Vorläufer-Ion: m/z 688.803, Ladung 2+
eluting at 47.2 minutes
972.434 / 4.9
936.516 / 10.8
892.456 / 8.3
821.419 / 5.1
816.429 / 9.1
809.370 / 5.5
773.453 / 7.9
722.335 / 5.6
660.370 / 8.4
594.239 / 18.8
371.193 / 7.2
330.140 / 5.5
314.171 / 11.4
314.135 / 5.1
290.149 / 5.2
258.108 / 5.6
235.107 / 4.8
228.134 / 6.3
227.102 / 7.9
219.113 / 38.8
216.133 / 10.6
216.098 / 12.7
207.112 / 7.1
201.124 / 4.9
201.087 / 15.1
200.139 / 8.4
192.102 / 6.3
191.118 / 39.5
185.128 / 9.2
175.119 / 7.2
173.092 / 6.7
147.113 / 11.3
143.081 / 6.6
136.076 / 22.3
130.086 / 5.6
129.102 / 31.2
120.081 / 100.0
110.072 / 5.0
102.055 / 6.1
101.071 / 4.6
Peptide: FAADYSKPESFD - near certain
Mods: none; Molecular formula: C63H85N13O22; Calculated mass: 1375.5932 Da; Share of listed intensity explained: 59%; Backbone bonds with an ion: 6 of 11; Protein match: Epidermal growth factor receptor pathway substrate clone 15, isoform A (Eps-15, Q9W111); Protein positions: 1228-1239; Taxon: Drosophila melanogaster; Stretches of unproven order: F1-A2, P8-D12
What each peak is: y5 594.239, y6 722.335, y7 809.370, y8 972.434, b2 219.113, b3 290.149, a2 191.118, internal AA 143.081, internal SF-CO 207.112, internal SK 216.133, internal PE 227.102, internal SF 235.107, internal AAD 258.108, internal PES 314.135, imm(E) 102.055, imm(F) 120.081, imm(Y) 136.076

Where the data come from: Material from Drosophila melanogaster was analysed. Digestion of the proteins employed trypsin. Fragmentation: HCD; instrument: Q Exactive.